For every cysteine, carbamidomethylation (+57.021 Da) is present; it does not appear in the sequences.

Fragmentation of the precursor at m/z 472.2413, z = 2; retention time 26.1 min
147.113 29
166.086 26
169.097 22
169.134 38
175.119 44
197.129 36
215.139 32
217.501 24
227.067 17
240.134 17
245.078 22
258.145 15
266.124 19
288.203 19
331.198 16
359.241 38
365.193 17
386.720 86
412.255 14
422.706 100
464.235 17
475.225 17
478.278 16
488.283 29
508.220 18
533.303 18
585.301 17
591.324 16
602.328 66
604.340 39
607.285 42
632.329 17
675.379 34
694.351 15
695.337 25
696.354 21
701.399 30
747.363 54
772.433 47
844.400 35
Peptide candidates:
#1 VPDELQDK: secure
Modifications: none
Molecular formula: C40H66N10O16
Calculated mass: 942.4658 Da
Error: +2.4 ppm
Explained intensity: 26%
Protein's organism: Bos taurus
Peak labels: 422.706 y7++ | 747.363 y6+ | 169.134 a2+ | 197.129 b2+ | 844.400 y7+ | 147.113 y1+ | 632.329 y5+

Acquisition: Sample from Bos taurus. Sample details: material: testes parenchyma. Cleaved with trypsin. Tandem mass spectra were obtained on Q Exactive by means of HCD fragmentation.